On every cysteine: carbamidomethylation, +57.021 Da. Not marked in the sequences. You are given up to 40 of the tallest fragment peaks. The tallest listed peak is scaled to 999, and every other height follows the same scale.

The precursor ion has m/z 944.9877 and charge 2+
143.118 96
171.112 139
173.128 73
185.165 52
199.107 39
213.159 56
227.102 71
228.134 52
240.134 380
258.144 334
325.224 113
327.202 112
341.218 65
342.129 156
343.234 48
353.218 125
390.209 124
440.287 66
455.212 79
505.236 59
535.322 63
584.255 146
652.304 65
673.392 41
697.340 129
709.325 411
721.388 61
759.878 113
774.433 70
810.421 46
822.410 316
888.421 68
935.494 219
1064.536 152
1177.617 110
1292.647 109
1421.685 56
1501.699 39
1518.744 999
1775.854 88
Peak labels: 390.209 is y3, 505.236 is y4, 652.304 is y5, 709.325 is y6, 822.410 is y7, 935.494 is y8, 1064.536 is y9, 1177.617 is y10, 1292.647 is y11, 1421.685 is y12, 1518.744 is y13, 759.878 is y13++, 171.112 is b2, 258.144 is b3, 240.134 is b3-H2O, 353.218 is b4-H2O, 143.118 is a2, 199.107 is internal-PE-CO, 227.102 is internal-PE, 342.129 is internal-PED, 455.212 is internal-IPED, 584.255 is internal-PEDLE, 697.340 is internal-PEDLEI
Potential peptides: {"GLSIPEDLEIIGFDNTR": "99%"}
Modifications: none; Molecular formula: C83H133N21O29; Bonds covered: 13 of 16; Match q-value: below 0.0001; Protein's organism: Bacillus atrophaeus; Order not fixed by the main ion series: G1-L2, N15-R17

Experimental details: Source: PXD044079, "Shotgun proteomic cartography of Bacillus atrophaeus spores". The sample originates from Bacillus atrophaeus ATCC 9372. The protein sample was treated with trypsin for digestion. The data come from Q Exactive HF.